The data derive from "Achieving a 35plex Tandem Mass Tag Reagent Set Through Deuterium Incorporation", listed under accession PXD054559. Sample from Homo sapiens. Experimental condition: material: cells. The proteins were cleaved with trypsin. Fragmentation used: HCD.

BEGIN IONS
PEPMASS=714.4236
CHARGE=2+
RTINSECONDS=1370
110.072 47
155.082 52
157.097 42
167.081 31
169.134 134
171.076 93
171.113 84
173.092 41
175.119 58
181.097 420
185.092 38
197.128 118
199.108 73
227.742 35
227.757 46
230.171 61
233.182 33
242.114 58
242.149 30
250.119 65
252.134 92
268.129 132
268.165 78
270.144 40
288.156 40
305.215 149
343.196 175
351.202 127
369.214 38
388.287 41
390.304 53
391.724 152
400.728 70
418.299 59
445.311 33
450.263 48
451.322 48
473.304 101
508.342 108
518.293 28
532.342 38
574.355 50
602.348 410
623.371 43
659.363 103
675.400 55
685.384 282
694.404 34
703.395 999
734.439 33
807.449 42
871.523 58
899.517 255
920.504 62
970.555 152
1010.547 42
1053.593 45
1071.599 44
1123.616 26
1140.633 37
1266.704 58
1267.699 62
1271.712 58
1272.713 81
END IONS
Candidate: [TMTpro]-INTTADGK[TMTpro] (confidence 0.90)
Chemical formula: C49[13C]14H108N12[15N]4O20
Theoretical neutral mass: 1426.8277 Da
Precursor mass error: +3.5 ppm
Share of listed intensity explained: 11%
Measured neutral mass: 1426.833 Da
Order taken from the database: none
Peak identities: [(451.322, "y1+ +K[TMTpro]"), (508.342, "y2+ +G"), (623.371, "y3+ +D"), (694.404, "y4+ +A"), (1010.547, "y7+ +NTT"), (418.299, "b1+ +[TMTpro]-I"), (532.342, "b2+ +N"), (734.439, "b4+ +TT"), (920.504, "b6+ +AD"), (390.304, "a1+"), (305.215, "cleaved tag")]